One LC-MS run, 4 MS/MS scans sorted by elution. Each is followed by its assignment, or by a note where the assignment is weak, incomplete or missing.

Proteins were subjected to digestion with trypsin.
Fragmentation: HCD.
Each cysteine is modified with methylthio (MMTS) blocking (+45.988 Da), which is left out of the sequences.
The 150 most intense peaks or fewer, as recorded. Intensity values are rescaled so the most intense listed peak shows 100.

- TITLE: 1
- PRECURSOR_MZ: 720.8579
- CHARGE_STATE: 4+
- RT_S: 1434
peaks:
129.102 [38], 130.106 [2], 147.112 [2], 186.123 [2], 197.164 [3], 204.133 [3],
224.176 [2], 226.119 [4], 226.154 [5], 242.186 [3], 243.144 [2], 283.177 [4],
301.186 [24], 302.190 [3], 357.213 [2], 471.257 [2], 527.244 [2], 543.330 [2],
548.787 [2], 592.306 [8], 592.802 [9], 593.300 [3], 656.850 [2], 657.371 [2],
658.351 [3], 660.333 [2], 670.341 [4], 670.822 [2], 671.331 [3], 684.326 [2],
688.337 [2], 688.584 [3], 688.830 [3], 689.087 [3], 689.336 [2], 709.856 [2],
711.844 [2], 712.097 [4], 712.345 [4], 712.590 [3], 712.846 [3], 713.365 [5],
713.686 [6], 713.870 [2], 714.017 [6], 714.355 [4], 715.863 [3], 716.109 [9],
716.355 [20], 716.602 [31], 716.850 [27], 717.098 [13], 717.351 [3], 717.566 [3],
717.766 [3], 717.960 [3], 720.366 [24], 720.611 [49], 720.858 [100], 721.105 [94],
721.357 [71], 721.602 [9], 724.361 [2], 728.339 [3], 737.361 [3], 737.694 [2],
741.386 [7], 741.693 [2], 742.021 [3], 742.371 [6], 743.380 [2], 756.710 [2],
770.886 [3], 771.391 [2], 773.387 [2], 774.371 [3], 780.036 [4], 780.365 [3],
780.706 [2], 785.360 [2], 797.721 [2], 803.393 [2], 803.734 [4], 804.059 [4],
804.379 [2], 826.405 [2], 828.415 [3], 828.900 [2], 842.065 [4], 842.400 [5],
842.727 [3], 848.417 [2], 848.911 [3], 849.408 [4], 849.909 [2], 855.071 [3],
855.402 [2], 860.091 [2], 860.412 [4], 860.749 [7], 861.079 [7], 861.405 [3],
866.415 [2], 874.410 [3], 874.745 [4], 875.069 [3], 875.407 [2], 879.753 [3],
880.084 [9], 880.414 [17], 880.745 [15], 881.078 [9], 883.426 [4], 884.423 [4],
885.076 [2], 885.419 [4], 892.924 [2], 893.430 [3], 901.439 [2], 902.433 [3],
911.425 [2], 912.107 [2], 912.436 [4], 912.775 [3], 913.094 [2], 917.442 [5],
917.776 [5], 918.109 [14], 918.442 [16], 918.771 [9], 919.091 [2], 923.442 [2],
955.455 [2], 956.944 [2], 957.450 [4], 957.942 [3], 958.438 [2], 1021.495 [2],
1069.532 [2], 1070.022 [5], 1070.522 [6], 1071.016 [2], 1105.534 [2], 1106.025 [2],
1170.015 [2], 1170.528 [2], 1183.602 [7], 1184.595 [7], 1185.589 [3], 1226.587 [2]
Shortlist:
1) KLNDAQ[Deamidated]APKEEDN[Deamidated]NKPGKEDNNKPGK: very low, 35%
2) KLN[Deamidated]DAQAPKEEDN[Deamidated]NKPGKEDNNKPGK: very low, 20%
3) KLNDAQ[Deamidated]APKEEDNNKPGKEDN[Deamidated]NKPGK: very low, 15%
4) KLN[Deamidated]DAQAPKEEDNNKPGKEDN[Deamidated]NKPGK: very low, 10%
The fragments leave the site open.
Peak annotations (top candidate): y1 (147.112) | y2 (204.133) | y3 (301.186) | y5 (543.330) | y6 (657.371) | y8 (901.439) | y11 (1183.602) | y11²⁺ (592.306) | y13²⁺ (713.365) | y14²⁺ (770.886) | y15²⁺ (828.415) | y16²⁺ (892.924) | y17²⁺ (957.450) | y18²⁺ (1021.495) | y19²⁺ (1070.022) | y19³⁺ (713.686) | y20²⁺ (1105.534) | y20³⁺ (737.361) | y24³⁺ (880.414) | y25³⁺ (918.109) | y25⁴⁺ (688.830) | b2 (242.186) | b4 (471.257) | b6 (671.331) | b7 (742.371) | b10²⁺ (548.787) | b12²⁺ (670.822) | b13²⁺ (728.339) | b14²⁺ (785.360) | b15²⁺ (849.408) | b21³⁺ (780.036) | b22²⁺ (1226.587) | b23³⁺ (860.749) | b25³⁺ (912.107) | y1-H2O (129.102) | y2-H2O (186.123) | y3-H2O (283.177) | y8-H2O (883.426) | y8-NH3 (884.423) | y10-NH3 (1069.532) | b2-H2O (224.176) | b7-H2O (724.361) | b17-H2O²⁺ (917.442) | precursor-H2O⁴⁺ (716.355) | precursor-NH3⁴⁺ (716.602) | precursor⁴⁺ (720.858) | internal PK (226.154) | internal NK (243.144) | internal PGKED (527.244) | y1-H2O+i (130.106) | y3+i (302.190) | y25⁴⁺+i (689.087) | y25⁴⁺+2i (689.336) | y13²⁺+i (713.870) | y19³⁺+i (714.017) | y19³⁺+2i (714.355) | precursor-NH3⁴⁺+i (716.850) | precursor-NH3⁴⁺+2i (717.098) | precursor-NH3⁴⁺+3i (717.351) | precursor⁴⁺+i (721.105) | precursor⁴⁺+2i (721.357) | precursor⁴⁺+3i (721.602) | y20³⁺+i (737.694) | b7+i (743.380) | y14²⁺+i (771.391) | b21³⁺+i (780.365) | b21³⁺+2i (780.706) | b15²⁺+i (849.909) | b23³⁺+i (861.079) | y24³⁺+i (880.745) | y24³⁺+2i (881.078) | y8-NH3+i (885.419) | y16²⁺+i (893.430) | b25³⁺+i (912.436) | b25³⁺+2i (912.775) | y25³⁺+i (918.442) | y25³⁺+2i (918.771) | y19²⁺+i (1070.522) | y19²⁺+2i (1071.016) | y11+i (1184.595) | y11+2i (1185.589)

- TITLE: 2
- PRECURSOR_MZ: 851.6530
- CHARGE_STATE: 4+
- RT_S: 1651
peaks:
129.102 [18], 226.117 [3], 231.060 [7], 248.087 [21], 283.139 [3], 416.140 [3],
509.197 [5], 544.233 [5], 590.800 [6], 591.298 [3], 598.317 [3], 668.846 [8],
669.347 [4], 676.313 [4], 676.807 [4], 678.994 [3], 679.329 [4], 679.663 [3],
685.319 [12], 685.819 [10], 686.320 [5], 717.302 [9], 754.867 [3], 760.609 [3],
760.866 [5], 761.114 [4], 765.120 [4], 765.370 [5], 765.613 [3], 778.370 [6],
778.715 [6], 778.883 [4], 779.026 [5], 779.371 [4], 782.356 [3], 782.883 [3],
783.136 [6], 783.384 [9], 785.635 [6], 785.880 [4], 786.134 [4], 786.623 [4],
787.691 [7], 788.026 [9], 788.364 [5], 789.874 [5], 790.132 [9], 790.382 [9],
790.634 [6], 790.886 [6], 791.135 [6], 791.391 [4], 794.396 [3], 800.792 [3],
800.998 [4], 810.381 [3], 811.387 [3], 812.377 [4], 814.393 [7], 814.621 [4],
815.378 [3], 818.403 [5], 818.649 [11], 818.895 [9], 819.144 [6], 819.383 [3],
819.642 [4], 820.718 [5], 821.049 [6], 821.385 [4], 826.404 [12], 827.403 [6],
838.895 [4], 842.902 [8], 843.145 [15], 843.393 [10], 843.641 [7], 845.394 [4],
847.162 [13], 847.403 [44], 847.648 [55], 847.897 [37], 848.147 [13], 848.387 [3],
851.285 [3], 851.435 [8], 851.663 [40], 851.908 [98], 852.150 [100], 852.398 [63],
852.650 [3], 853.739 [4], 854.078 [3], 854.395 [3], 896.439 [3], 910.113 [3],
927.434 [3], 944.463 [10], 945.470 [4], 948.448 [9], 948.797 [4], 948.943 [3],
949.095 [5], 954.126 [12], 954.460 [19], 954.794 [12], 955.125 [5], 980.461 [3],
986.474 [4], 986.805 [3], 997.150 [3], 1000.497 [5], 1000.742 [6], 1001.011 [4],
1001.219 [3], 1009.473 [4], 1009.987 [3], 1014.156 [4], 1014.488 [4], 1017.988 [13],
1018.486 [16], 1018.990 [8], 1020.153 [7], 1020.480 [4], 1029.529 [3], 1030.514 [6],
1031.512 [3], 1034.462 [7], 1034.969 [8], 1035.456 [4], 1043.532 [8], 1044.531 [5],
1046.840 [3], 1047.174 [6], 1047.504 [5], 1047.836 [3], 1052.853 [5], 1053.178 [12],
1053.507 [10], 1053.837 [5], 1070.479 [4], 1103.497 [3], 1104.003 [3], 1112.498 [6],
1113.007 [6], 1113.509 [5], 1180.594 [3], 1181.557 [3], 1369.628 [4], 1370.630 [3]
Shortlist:
1) EDGNKPGKEDGNKPGKEDGN[Deamidated]GVHVVKPGDTVND: fairly high, 90%
Peak annotations: y2 (248.087) | y7 (717.302) | y8 (845.394) | y9 (944.463) | y10 (1043.532) | y11 (1180.594) | y11²⁺ (590.800) | y13²⁺ (668.846) | y15²⁺ (754.867) | y16²⁺ (812.377) | y20²⁺ (1017.988) | y20³⁺ (678.994) | y23³⁺ (778.715) | y28³⁺ (954.126) | y31⁴⁺ (790.634) | b4 (416.140) | b5 (544.233) | b8 (826.404) | b10 (1070.479) | b13 (1369.628) | b13²⁺ (685.319) | b18²⁺ (948.448) | b20²⁺ (1034.462) | b22²⁺ (1112.498) | b23³⁺ (787.691) | b24³⁺ (820.718) | b25³⁺ (853.739) | b26³⁺ (896.439) | b31³⁺ (1052.853) | y2-NH3 (231.060) | y9-NH3 (927.434) | y20-NH3²⁺ (1009.473) | b13-H2O²⁺ (676.313) | b13-NH3²⁺ (676.807) | b22-H2O²⁺ (1103.497) | precursor-NH3⁴⁺ (847.403) | y11²⁺+i (591.298) | y13²⁺+i (669.347) | y20³⁺+i (679.329) | y20³⁺+2i (679.663) | b13²⁺+i (685.819) | b13²⁺+2i (686.320) | b23³⁺+i (788.026) | b23³⁺+2i (788.364) | y31⁴⁺+i (790.886) | y31⁴⁺+2i (791.135) | y31⁴⁺+3i (791.391) | b24³⁺+i (821.049) | b24³⁺+2i (821.385) | b8+i (827.403) | precursor-NH3⁴⁺+i (847.648) | precursor-NH3⁴⁺+2i (847.897) | precursor-NH3⁴⁺+3i (848.147) | b25³⁺+i (854.078) | y9+i (945.470) | b18²⁺+i (948.943) | y28³⁺+i (954.460) | y28³⁺+2i (954.794) | y28³⁺+3i (955.125) | y20²⁺+i (1018.486) | y20²⁺+2i (1018.990) | b20²⁺+i (1034.969) | y10+i (1044.531) | b31³⁺+i (1053.178) | b31³⁺+2i (1053.507) | b31³⁺+3i (1053.837) | b22-H2O²⁺+i (1104.003) | b22²⁺+i (1113.007) | b22²⁺+2i (1113.509) | b13+i (1370.630)

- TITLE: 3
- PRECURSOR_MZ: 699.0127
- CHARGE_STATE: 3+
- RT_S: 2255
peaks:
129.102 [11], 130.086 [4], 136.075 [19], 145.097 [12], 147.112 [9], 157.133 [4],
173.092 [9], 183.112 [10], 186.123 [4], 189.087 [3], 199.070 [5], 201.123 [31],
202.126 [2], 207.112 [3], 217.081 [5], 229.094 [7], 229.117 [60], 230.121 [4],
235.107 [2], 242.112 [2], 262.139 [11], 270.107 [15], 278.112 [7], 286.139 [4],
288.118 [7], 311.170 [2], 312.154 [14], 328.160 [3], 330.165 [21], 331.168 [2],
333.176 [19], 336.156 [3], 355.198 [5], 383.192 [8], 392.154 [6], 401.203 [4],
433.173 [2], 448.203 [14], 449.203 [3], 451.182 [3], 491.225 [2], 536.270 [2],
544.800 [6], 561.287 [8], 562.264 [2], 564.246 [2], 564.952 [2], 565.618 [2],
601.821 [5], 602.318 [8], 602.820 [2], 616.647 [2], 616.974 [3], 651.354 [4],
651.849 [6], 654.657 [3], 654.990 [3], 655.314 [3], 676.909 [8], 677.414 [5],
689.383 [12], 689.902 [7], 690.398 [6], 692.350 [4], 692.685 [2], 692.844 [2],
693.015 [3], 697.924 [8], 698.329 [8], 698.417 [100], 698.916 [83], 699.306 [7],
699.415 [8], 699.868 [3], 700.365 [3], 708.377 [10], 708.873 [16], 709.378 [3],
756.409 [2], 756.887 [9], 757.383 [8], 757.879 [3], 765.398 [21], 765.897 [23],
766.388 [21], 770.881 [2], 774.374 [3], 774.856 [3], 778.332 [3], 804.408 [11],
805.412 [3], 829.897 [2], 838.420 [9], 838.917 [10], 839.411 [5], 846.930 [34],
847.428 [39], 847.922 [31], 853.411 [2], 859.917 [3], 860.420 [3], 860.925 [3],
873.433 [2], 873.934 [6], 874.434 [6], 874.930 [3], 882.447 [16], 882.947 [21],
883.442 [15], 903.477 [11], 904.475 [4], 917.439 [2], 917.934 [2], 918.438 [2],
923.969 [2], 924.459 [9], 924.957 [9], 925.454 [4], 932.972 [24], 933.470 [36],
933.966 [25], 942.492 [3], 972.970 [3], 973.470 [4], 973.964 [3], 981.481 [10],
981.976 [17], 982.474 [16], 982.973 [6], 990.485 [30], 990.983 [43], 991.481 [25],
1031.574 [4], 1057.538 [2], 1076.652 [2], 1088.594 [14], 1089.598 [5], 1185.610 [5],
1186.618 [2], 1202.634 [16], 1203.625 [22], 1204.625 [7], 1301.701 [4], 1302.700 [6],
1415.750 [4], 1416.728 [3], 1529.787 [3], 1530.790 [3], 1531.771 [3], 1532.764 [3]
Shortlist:
1) IDTAYNNVN[Deamidated]GKVDKLDADK via the M+1 peak: low, 60%
2) IDTAYN[Deamidated]NVNGKVDKLDADK via the M+1 peak: very low, 30%
Peak annotations (top candidate): y1 (147.112) | y2 (262.139) | y3 (333.176) | y4 (448.203) | y5 (561.287) | y6 (689.383) | y7 (804.408) | y8 (903.477) | y9 (1031.574) | y10 (1088.594) | y10²⁺ (544.800) | y11 (1203.625) | y11²⁺ (602.318) | y12 (1302.700) | y12²⁺ (651.849) | y13 (1416.728) | y13²⁺ (708.873) | y14 (1530.790) | y14²⁺ (765.897) | y16²⁺ (882.947) | y17²⁺ (933.470) | y18²⁺ (990.983) | b2 (229.117) | b3 (330.165) | b4 (401.203) | y1-H2O (129.102) | y1-NH3 (130.086) | y11-H2O (1185.610) | y14-H2O²⁺ (756.887) | y15-H2O²⁺ (838.420) | y16-H2O²⁺ (873.934) | y17-H2O²⁺ (924.459) | y18-H2O²⁺ (981.976) | b3-H2O (312.154) | b4-H2O (383.192) | a2 (201.123) | precursor-NH3³⁺ (693.015) | internal TA-CO (145.097) | internal TA (173.092) | internal GK (186.123) | internal DT-CO (189.087) | internal DT-H2O (199.070) | internal AY-CO (207.112) | internal DT (217.081) | internal NN (229.094) | internal AY (235.107) | internal DTA-H2O (270.107) | internal YN (278.112) | internal DTA (288.118) | internal NNV (328.160) | internal TAY (336.156) | internal YNN (392.154) | internal DTAY (451.182) | internal YNNV (491.225) | Y immonium (136.075) | a2+i (202.126) | b2+i (230.121) | b3+i (331.168) | y4+i (449.203) | y11²⁺+i (602.820) | y13²⁺+i (709.378) | y14-H2O²⁺+i (757.383) | y14-H2O²⁺+2i (757.879) | y7+i (805.412) | y15-H2O²⁺+i (838.917) | y16-H2O²⁺+i (874.434) | y16-H2O²⁺+2i (874.930) | y16²⁺+i (883.442) | y8+i (904.475) | y17-H2O²⁺+i (924.957) | y17-H2O²⁺+2i (925.454) | y17²⁺+i (933.966) | y18-H2O²⁺+i (982.474) | y18-H2O²⁺+2i (982.973) | y18²⁺+i (991.481) | y10+i (1089.598) | y11-H2O+i (1186.618) | y11+i (1204.625)

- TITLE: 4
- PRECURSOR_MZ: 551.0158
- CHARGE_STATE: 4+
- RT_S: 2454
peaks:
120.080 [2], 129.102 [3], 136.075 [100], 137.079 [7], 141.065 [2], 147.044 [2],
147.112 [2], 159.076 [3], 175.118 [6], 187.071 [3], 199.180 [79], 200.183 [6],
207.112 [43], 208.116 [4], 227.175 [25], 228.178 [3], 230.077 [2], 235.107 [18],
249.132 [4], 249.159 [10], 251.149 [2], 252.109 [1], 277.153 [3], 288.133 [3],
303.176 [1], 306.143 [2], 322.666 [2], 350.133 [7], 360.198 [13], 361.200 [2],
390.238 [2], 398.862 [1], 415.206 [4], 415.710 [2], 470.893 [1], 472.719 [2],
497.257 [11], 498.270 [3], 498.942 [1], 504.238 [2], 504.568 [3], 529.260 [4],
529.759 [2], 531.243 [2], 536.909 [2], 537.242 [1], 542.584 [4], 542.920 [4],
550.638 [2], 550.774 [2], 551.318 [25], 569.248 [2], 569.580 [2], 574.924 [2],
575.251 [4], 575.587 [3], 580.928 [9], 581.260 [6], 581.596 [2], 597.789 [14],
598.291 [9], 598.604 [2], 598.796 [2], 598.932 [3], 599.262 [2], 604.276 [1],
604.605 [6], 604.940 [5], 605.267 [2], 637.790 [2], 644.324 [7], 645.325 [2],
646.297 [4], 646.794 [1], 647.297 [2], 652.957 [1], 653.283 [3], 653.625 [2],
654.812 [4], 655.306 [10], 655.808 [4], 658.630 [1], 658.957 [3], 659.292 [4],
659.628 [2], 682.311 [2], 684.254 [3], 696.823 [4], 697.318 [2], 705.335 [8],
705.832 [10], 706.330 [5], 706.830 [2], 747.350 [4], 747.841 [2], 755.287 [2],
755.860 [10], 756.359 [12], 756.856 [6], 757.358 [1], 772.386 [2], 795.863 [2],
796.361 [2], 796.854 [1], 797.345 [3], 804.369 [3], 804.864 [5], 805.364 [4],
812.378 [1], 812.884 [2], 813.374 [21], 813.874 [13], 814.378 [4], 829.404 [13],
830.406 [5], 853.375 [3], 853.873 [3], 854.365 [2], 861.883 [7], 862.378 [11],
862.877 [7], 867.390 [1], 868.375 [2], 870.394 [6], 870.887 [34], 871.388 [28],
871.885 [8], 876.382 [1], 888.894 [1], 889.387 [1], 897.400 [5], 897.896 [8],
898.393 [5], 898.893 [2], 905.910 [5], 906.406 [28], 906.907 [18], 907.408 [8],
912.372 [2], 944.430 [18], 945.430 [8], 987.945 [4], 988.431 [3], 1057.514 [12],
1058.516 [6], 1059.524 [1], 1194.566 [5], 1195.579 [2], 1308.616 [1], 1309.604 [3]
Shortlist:
1) IIYADN[Deamidated]TTNHLDGQFHGQR: medium, 80%
2) IIYADNTTN[Deamidated]HLDGQFHGQR: very low, 15%
The fragments leave the site open.
Peak annotations (top candidate): y1 (175.118) | y2 (303.176) | y3 (360.198) | y4 (497.257) | y4²⁺ (249.132) | y5 (644.324) | y5²⁺ (322.666) | y6 (772.386) | y7 (829.404) | y7²⁺ (415.206) | y8 (944.430) | y8²⁺ (472.719) | y9 (1057.514) | y9²⁺ (529.260) | y10 (1194.566) | y10²⁺ (597.789) | y10³⁺ (398.862) | y11 (1308.616) | y11²⁺ (654.812) | y12²⁺ (705.335) | y13²⁺ (755.860) | y13³⁺ (504.238) | y14²⁺ (813.374) | y14³⁺ (542.584) | y15²⁺ (870.887) | y15³⁺ (580.928) | y16²⁺ (906.406) | y16³⁺ (604.605) | y17²⁺ (987.945) | y17³⁺ (658.957) | b2 (227.175) | b3 (390.238) | y7-NH3 (812.378) | y11-NH3²⁺ (646.297) | y12-NH3²⁺ (696.823) | y13-NH3²⁺ (747.350) | y14-H2O²⁺ (804.369) | y14-NH3²⁺ (804.864) | y15-H2O²⁺ (861.883) | y15-NH3²⁺ (862.378) | y16-H2O²⁺ (897.400) | y16-NH3²⁺ (897.896) | a2 (199.180) | internal AD-CO (159.076) | internal AD (187.071) | internal YA-CO (207.112) | internal YA (235.107) | internal IY-CO (249.159) | internal HL (251.149) | internal NH (252.109) | internal IY (277.153) | internal YAD (350.133) | F immonium (120.080) | Y immonium (136.075) | Y immonium+i (137.079) | a2+i (200.183) | internal YA-CO+i (208.116) | b2+i (228.178) | y3+i (361.200) | y7²⁺+i (415.710) | y13³⁺+i (504.568) | y9²⁺+i (529.759) | y14³⁺+i (542.920) | y15³⁺+i (581.260) | y15³⁺+2i (581.596) | y10²⁺+i (598.291) | y10²⁺+2i (598.796) | y16³⁺+i (604.940) | y5+i (645.325) | y11-NH3²⁺+i (646.794) | y11-NH3²⁺+2i (647.297) | y17³⁺+i (659.292) | y17³⁺+2i (659.628) | y12²⁺+i (705.832) | y12²⁺+2i (706.330) | y12²⁺+3i (706.830) | y13²⁺+i (756.359) | y13²⁺+2i (756.856) | y13²⁺+3i (757.358) | y14-NH3²⁺+i (805.364) | y14²⁺+i (813.874) | y14²⁺+2i (814.378) | y7+i (830.406) | y15-NH3²⁺+i (862.877) | y15²⁺+i (871.388) | y15²⁺+2i (871.885) | y16-NH3²⁺+i (898.393) | y16-NH3²⁺+2i (898.893) | y16²⁺+i (906.907) | y16²⁺+2i (907.408) | y8+i (945.430) | y9+i (1058.516) | y9+2i (1059.524) | y10+i (1195.579)